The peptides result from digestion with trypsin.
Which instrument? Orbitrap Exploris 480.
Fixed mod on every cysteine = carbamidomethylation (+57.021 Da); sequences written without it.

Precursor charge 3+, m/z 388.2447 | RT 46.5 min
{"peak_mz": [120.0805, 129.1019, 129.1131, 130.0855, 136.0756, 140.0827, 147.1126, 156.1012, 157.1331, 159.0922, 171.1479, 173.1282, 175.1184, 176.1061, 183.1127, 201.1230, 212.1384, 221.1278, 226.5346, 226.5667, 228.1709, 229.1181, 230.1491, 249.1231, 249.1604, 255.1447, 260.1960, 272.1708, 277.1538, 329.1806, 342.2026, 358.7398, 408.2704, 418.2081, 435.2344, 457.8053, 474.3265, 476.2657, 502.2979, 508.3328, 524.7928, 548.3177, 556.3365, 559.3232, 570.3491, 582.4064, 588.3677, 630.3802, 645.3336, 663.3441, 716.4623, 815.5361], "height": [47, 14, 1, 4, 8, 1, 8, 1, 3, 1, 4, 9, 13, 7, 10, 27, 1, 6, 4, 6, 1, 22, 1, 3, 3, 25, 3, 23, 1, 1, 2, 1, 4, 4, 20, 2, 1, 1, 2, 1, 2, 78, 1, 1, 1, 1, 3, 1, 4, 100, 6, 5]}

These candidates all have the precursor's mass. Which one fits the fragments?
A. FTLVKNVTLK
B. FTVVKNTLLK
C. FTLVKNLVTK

B - FTVVKNTLLK. Count the b and y ions that match: 5 for A, 11 for B and 4 for C.

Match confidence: near certain
Assigned peaks: {"Imm-F": 120.0805, "y1-H2O+": 129.1019, "y1-NH3+": 130.0855, "y1+": 147.1126, "a2+": 221.1278, "b2+": 249.1231, "y2+": 260.1960, "y6++": 358.7398, "y7++": 408.2704, "y8++": 457.8053, "y4+": 474.3265, "y9++": 508.3328, "y5+": 588.3677, "y6+": 716.4623, "y7+": 815.5361}